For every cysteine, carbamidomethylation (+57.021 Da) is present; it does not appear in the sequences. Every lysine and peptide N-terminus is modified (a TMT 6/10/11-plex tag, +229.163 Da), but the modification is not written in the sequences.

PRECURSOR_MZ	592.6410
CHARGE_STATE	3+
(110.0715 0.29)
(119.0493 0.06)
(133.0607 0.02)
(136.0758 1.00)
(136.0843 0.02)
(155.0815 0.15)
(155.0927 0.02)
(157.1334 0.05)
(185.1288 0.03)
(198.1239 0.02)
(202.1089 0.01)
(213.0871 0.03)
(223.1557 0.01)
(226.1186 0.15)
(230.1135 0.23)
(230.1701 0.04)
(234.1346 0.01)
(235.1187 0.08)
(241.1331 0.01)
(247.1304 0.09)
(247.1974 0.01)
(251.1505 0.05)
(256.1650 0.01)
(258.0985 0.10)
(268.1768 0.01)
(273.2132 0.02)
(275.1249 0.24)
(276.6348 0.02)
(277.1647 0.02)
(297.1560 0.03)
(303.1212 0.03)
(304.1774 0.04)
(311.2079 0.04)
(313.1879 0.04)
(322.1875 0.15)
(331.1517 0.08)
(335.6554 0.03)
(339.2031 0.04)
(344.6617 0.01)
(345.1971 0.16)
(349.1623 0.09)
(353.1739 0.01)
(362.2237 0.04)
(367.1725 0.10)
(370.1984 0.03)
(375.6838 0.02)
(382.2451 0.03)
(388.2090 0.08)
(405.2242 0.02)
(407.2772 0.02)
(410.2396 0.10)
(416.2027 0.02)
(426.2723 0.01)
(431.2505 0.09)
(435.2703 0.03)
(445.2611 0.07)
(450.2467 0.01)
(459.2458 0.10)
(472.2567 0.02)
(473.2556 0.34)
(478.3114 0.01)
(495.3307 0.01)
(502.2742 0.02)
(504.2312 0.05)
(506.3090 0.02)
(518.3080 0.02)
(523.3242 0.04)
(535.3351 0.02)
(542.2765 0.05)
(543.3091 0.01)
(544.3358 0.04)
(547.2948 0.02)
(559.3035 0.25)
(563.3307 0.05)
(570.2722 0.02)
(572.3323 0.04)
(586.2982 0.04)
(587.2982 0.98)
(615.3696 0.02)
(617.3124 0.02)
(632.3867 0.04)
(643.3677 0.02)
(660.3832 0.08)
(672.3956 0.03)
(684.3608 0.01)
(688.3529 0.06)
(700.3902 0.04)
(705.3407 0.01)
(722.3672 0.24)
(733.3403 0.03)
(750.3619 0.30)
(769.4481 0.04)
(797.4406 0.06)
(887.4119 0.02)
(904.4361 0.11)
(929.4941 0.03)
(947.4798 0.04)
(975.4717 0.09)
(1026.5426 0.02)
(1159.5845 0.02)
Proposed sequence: DQNYPGAIAIHHPN
Confidence in the match: 0.99
Molecular formula: C76[13C]4H119N22[15N]O23 | Calculated monoisotopic mass: 1774.8954 Da | Bonds covered: 13 of 13 | Organism: Achromobacter lyticus | Specificity: one end was not made by the enzyme | Order not shown by the fragments: none
Assignments: 136.0758 = immonium Y; 587.2982 = b3; 473.2556 = b2; 750.3619 = b4; 110.0715 = immonium H; 559.3035 = a3; 275.1249 = internal HH; 722.3672 = a4; 230.1135 = y2; 345.1971 = b1; 226.1186 = internal PGA; 155.0815 = internal PG; 322.1875 = internal AIH; 904.4361 = b6; 459.2458 = internal AIHH; 410.2396 = internal PGAIA; 367.1725 = y3; 247.1304 = internal HH-CO; 975.4717 = b7; 349.1623 = y3-H2O; 388.2090 = internal IHH; 235.1187 = internal HP; 445.2611 = a2; 688.3529 = y6; 251.1505 = internal IH; 504.2312 = y4; 157.1334 = internal AI-CO; 947.4798 = a7; 230.1701 = whole tag; 339.2031 = internal PGAI; 523.3242 = internal PGAIAI; 313.1879 = internal GAIA; 213.0871 = y2-NH3; 929.4941 = y9; 185.1288 = internal AI; 435.2703 = internal IAIH; 733.3403 = b4-NH3; 887.4119 = b6-NH3; 570.2722 = b3-NH3; 1026.5426 = y10; 617.3124 = y5; 1159.5845 = b9; 133.0607 = y1; 223.1557 = internal IH-CO; 256.1650 = internal AIA

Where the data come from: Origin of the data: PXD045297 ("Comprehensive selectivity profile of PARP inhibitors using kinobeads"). Sampled organism(s): Homo sapiens. Recorded for this sample: material: lysate mix of HEK293, K-562, HepG2 cells and placenta; method: kinobeads pull-down, TMT labelled. Digested with trypsin.